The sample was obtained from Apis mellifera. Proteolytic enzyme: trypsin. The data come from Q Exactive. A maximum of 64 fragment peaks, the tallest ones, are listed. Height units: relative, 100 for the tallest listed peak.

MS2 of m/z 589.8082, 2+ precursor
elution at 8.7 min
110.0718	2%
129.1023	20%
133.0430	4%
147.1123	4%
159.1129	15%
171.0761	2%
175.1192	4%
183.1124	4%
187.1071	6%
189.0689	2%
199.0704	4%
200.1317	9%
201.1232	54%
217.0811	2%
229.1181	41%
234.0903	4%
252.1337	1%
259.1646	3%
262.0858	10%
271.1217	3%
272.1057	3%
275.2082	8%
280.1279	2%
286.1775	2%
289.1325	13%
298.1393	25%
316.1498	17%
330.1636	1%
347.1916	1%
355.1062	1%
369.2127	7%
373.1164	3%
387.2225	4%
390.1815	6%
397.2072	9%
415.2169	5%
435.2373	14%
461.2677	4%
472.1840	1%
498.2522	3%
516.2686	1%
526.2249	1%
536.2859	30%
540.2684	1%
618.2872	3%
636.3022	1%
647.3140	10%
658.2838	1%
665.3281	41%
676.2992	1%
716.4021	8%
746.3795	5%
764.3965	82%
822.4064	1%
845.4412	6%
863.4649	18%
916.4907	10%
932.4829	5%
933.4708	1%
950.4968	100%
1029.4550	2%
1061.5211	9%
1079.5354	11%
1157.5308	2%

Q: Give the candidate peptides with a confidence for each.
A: VESVVETC[Carbamidomethyl]KK
Certainty: confident, 99%

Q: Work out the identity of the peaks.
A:
- 129.1023: y1-H2O
- 133.0430: imm(C(cam))
- 147.1123: y1
- 159.1129: int SV-CO
- 187.1071: int SV
- 199.0704: int ES-H2O
- 201.1232: a2
- 217.0811: int ES
- 229.1181: b2
- 234.0903: int TC[Carbamidomethyl]-CO
- 262.0858: int TC[Carbamidomethyl]
- 275.2082: y2
- 286.1775: int SVV
- 289.1325: int C[Carbamidomethyl]K
- 298.1393: b3-H2O
- 316.1498: b3
- 330.1636: int VET
- 387.2225: a4
- 390.1815: int TC[Carbamidomethyl]K
- 397.2072: b4-H2O
- 415.2169: b4
- 435.2373: y3
- 536.2859: y4
- 540.2684: y9++
- 647.3140: y5-H2O
- 665.3281: y5
- 746.3795: y6-H2O
- 764.3965: y6
- 863.4649: y7
- 932.4829: y8-H2O
- 933.4708: y8-NH3
- 950.4968: y8
- 1061.5211: y9-H2O
- 1079.5354: y9